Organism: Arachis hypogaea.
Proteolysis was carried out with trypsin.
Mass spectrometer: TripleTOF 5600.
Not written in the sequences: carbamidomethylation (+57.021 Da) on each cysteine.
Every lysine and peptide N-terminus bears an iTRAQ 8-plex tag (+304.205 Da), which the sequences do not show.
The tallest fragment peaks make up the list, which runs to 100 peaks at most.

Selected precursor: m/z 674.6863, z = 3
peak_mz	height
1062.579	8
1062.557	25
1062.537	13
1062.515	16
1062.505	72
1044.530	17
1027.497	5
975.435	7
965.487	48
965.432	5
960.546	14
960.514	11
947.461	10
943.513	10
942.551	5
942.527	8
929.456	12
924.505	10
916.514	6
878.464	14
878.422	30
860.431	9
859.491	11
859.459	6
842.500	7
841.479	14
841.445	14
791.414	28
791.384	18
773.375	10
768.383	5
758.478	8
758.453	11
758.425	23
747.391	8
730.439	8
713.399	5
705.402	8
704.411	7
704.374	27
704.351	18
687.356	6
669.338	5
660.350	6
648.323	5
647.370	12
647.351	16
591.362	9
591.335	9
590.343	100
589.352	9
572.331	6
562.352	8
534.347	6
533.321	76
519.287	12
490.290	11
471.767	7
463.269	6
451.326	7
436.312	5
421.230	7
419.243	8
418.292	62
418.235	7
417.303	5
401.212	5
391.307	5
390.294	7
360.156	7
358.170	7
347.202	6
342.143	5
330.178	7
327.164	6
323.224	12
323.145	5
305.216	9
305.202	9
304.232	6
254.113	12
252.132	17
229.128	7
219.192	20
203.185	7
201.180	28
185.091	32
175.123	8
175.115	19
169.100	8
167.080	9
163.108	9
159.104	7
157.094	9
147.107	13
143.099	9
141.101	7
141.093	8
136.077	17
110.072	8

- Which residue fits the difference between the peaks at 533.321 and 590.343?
  With a residue mass of 57.021, glycine (G) matches the gap of 57.022.

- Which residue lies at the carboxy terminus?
  R = arginine.

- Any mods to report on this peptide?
  Yes, record deamidation on N2.

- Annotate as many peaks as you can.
  y3 +TAR 347.202, y4 +A 418.235, y5 +T 519.287, y7 +GA 647.351, y8 +G 704.374, y9 +S 791.414, y10 +S 878.422, y12 +PS 1062.515, b1 +L 418.292, b2 +N[Deamidated] 533.321, b3 +G 590.343, b5 +PA 758.425, b6 +T 859.491, b7 +T 960.514, y2-NH3 229.128, y3-NH3 330.178, y4-NH3 401.212, y10-H2O 860.431, y11-H2O 947.461, b3-H2O 572.331, b6-H2O 841.479, b7-H2O 942.527, b7-NH3 943.513, a1 390.294, a3 562.352, a5 730.439, int. GPAT 327.164

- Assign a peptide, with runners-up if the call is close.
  {"LN[Deamidated]GPATTPSSSGGATATAR": "high, 99%"}

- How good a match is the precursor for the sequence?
  By calculation the m/z is 674.6850, which means an error of +1.9 ppm.